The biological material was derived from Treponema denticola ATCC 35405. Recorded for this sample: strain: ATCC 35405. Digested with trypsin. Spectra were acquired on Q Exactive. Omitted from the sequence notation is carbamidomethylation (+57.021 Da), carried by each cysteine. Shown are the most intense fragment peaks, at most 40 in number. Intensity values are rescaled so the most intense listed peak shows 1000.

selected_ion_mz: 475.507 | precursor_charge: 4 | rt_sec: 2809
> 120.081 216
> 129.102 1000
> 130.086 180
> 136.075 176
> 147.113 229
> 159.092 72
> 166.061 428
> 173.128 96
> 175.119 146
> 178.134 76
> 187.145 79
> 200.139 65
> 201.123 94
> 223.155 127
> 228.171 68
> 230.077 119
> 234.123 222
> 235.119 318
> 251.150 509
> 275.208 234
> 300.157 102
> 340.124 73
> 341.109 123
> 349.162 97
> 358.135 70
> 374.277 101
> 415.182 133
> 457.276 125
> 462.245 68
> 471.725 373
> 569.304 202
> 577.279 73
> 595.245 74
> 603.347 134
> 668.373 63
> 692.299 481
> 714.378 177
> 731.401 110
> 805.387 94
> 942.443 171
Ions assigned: 129.10 (y1-H2O); 251.15 (b2); 692.30 (internal PHNIDD); 471.73 (b8++); 275.21 (y2); 147.11 (y1); 130.09 (y1-NH3); 714.38 (y6-NH3); 942.44 (b8); 603.35 (y5); 223.16 (a2); 731.40 (y6); 300.16 (b5++); 374.28 (y3); 349.16 (internal PHN); 358.14 (internal QND); 462.25 (internal PHNI)
Peptide: IHPHNIDDLIQNDVKK
Assignment confidence: almost certain
Mods: none; Chemical formula: C83H135N25O26; Intensity explained: 57%; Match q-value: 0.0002; From protein: DNA-directed RNA polymerase subunit beta (rpoB, Q73JJ7); Observed mass: 1897.999 Da; Residues whose order the peaks leave open: I1-H2, P3-N5, I6-D8, N12-D13